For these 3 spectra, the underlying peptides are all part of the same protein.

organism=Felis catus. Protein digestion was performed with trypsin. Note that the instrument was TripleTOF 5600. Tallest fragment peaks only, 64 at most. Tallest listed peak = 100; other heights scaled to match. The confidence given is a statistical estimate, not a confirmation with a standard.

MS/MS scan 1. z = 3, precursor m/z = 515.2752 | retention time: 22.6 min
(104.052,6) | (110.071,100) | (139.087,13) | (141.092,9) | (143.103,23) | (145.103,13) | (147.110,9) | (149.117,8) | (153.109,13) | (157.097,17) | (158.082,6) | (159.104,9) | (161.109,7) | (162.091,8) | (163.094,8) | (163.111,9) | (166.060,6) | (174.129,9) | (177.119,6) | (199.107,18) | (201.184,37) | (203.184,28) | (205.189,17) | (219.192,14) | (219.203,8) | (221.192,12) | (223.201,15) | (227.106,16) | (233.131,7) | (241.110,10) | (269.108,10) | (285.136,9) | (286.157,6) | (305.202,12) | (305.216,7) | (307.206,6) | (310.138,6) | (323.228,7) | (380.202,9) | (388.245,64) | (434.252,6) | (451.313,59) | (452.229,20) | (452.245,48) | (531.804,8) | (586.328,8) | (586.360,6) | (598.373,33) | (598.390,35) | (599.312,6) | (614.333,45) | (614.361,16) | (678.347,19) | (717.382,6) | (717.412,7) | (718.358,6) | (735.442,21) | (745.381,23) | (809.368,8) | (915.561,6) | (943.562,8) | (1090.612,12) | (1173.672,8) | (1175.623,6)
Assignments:
451.313  y1 +K(+304.21)
598.390  y2 +F
735.442  y3 +H
452.245  b1 +(+304.21)-M(+15.99)
678.347  b3 +PE
809.368  b4 +M
745.381  b4-CH4SO
104.052  imm M
110.071  imm H
Interpretation: (+304.21)-M(+15.99)PEMHFK(+304.21) (near certain)

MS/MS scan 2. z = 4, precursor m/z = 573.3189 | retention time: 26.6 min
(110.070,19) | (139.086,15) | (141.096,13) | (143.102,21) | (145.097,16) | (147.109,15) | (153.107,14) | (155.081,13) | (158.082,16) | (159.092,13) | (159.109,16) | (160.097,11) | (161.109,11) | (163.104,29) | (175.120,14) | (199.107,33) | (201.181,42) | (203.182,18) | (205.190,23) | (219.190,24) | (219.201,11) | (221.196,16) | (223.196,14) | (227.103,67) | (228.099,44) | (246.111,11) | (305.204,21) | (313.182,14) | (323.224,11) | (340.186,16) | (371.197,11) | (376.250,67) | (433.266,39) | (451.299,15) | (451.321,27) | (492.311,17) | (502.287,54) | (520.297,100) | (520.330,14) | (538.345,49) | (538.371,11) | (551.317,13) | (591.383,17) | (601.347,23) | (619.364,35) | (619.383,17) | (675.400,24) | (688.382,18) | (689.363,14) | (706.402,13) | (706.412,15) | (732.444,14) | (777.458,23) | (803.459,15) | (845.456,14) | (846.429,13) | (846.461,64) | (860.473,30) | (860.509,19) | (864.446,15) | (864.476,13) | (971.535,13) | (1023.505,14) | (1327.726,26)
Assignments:
451.321  y1 +K(+304.21)
538.345  y2 +S
675.400  y3 +H
732.444  y4 +G
803.459  y5 +A
860.473  y6 +G
551.317  y8(2+) +LQ
1327.726  y10 +PE
376.250  b1 +(+304.21)-A
433.266  b2 +G
520.297  b3 +S
619.364  b4 +V
706.402  b5 +S
864.476  b7 +AS
520.330  y2-H2O
971.535  y7-NH3
502.287  b3-H2O
601.347  b4-H2O
688.382  b5-H2O
846.461  b7-H2O
492.311  a3
199.107  int(PE-CO)
227.103  int(PE)
340.186  int(PEL)
110.070  imm H
Interpretation: (+304.21)-AGSVSASVPELQGAGHSK(+304.21) (near certain)

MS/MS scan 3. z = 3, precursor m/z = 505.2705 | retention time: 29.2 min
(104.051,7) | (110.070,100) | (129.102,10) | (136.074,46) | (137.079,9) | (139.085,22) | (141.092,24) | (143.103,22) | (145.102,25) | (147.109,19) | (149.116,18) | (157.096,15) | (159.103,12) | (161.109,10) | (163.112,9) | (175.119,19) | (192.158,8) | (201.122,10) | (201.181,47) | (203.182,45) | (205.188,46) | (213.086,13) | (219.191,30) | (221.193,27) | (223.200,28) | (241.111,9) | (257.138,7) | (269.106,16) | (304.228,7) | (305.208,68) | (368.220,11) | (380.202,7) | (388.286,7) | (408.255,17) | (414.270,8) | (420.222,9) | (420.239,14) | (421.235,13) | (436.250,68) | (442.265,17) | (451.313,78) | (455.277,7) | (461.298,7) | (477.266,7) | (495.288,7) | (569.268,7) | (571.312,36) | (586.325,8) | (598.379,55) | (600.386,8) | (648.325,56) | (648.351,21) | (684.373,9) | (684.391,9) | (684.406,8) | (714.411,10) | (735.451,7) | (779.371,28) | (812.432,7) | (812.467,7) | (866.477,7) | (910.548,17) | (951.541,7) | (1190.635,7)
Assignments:
451.313  y1 +K(+304.21)
598.379  y2 +F
368.220  y3(2+) +H
866.477  y4 +M
436.250  b1 +(+304.21)-M
648.325  b3 +PD
779.371  b4 +M
408.255  a1
104.051  imm M
110.070  imm H
305.208  whole tag
Interpretation: (+304.21)-MPDMHFK(+304.21) (near certain)

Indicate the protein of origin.
AHNAK nucleoprotein (AHNAK, A0ABI8ARF9).